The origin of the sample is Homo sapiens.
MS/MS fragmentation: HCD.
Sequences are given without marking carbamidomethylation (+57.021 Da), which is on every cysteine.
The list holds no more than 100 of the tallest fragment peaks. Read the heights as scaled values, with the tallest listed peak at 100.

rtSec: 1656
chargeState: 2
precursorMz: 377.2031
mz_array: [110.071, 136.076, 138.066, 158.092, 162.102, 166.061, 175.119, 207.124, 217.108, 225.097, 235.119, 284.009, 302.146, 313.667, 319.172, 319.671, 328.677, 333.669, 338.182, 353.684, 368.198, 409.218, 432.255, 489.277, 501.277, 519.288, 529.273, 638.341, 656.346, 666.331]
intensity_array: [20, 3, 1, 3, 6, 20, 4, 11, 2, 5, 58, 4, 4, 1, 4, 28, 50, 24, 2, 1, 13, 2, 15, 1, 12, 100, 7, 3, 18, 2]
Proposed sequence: PHSLSGR
Assignment confidence: 0.99
Modified residues: none | Theoretical neutral mass: 752.3929 Da | Bond coverage: 5 of 6 | Protein match: T-cell differentiation antigen CD6 (CD6, P30203) | Location: 319-325 | Organism: Homo sapiens | Precursor neutral mass: 752.392 Da
Peak assignments:
imm. H: 110.07
y1-NH3+: 158.09
y1+: 175.12
a2+: 207.12
b2-H2O+: 217.11
internal HS: 225.10
b2+: 235.12
y3-NH3+: 302.15
y3+: 319.17
y6-H2O++: 319.67
y6++: 328.68
internal HSL: 338.18
precursor-H2O++: 368.20
y4+: 432.26
y5-H2O+: 501.28
y5+: 519.29
y6-H2O+: 638.34
y6+: 656.35